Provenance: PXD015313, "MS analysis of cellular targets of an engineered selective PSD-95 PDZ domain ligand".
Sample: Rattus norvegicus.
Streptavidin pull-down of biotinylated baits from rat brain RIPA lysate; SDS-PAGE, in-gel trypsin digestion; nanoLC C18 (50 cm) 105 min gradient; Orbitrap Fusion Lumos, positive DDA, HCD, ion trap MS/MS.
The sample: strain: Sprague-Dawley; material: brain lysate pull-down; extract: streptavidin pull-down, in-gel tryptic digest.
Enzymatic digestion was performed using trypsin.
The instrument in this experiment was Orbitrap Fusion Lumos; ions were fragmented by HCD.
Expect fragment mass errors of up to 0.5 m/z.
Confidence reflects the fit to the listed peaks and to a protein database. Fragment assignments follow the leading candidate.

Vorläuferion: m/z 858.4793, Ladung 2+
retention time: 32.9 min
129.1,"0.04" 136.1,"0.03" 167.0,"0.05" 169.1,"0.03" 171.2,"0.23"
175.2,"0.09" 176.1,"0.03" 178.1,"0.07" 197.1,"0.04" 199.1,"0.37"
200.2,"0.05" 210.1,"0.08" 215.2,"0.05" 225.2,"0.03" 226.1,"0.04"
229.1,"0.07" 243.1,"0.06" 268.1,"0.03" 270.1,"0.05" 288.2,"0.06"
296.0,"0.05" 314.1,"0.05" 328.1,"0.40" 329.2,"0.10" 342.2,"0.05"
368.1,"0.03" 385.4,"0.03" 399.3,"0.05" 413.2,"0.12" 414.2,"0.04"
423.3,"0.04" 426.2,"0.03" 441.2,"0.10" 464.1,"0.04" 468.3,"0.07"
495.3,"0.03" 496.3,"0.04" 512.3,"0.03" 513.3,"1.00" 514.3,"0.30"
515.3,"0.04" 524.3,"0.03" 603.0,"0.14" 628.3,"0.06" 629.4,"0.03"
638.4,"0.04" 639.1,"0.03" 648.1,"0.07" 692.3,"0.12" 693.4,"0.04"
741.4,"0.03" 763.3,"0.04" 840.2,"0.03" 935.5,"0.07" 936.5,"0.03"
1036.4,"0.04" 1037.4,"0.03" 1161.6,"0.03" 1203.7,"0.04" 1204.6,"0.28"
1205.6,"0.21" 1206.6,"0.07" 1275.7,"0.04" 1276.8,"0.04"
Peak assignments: 175.2 is y(1), 288.2 is y(2), 513.3 is y(4), 628.3 is y(5), 741.4 is y(6), 935.5 is y(7), 468.3 is y(7)++, 1204.6 is y(10), 603.0 is y(10)++, 1275.7 is y(11), 638.4 is y(11)++, 199.1 is b(2), 328.1 is b(3), 441.2 is b(4), 512.3 is b(5), 1203.7 is b(11), 270.1 is y(2)-H2O, 399.3 is y(3)-NH3, 495.3 is y(4)-H2O, 496.3 is y(4)-NH3, 423.3 is b(4)-H2O, 763.3 is b(8)-H2O, 171.2 is a(2), 413.2 is a(4), 514.3 is y(4) iso1, 629.4 is y(5) iso1, 936.5 is y(7) iso1, 1205.6 is y(10) iso1, 1276.8 is y(11) iso1
Sequence: VVEIAPATH[Carbamidomethyl]LDPQLR
Posterior probability: 0.90
Lower-ranked matches: nothing close
Modified residues: carbamidomethylation on H9
Chemical formula: C76H126N22O23
Mass error: +4.3 ppm
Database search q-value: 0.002
Order not fixed by the main ion series: P6-T8, P12-Q13